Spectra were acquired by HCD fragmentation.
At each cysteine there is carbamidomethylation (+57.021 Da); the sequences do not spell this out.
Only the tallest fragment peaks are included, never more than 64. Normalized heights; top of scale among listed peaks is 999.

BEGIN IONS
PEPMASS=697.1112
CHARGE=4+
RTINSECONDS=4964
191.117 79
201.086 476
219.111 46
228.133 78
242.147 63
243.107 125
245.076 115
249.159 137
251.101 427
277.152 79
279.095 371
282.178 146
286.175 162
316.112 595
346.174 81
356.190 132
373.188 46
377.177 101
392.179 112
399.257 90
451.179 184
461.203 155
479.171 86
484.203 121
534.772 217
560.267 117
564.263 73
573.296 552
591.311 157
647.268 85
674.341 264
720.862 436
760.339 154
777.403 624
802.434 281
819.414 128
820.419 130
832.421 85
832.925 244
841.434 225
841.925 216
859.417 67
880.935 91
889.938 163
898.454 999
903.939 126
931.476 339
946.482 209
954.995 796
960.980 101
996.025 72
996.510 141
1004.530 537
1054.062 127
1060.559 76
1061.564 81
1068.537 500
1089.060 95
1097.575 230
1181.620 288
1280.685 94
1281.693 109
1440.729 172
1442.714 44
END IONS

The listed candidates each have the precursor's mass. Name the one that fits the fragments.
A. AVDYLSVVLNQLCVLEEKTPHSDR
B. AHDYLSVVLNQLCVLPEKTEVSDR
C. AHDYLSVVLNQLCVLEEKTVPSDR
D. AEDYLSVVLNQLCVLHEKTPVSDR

Answer: D

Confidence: very strong, 99%
Ions assigned: {"y(15)^2": 898.454, "y(16)^2": 954.995, "y(13)^2": 777.403, "b(3)": 316.112, "y(5)": 573.296, "y(17)^2": 1004.530, "y(9)": 1068.537, "b(2)": 201.086, "y(12)^2": 720.862, "internal DY-CO": 251.101, "internal DY": 279.095, "y(8)": 931.476, "y(10)": 1181.620, "y(7)": 802.434, "y(6)": 674.341, "y(14)-NH3^2": 832.925, "y(19)^2": 1097.575, "y(14)^2": 841.434, "y(9)^2": 534.772, "y(16)-NH3^2": 946.482, "a(4)": 451.179, "y(12)": 1440.729, "y(15)-NH3^2": 889.938, "internal SVV": 286.175, "y(10)^2": 591.311, "b(7)-H2O": 760.339, "internal YL-CO": 249.159, "internal LNQ": 356.190, "y(18)^2": 1054.062, "internal NQ": 243.107, "internal ED": 245.076, "internal DYL": 392.179, "y(11) 13C": 1281.693, "y(3)": 377.177, "y(19)-NH3^2": 1089.060, "y(11)": 1280.685, "internal LSVV": 399.257, "b(4)": 479.171, "y(14)-H2O^2": 832.421, "internal YL": 277.152, "internal LN": 228.133, "y(17)-NH3^2": 996.025, "b(8)-H2O": 859.417, "internal QL": 242.147, "internal LCV": 373.188}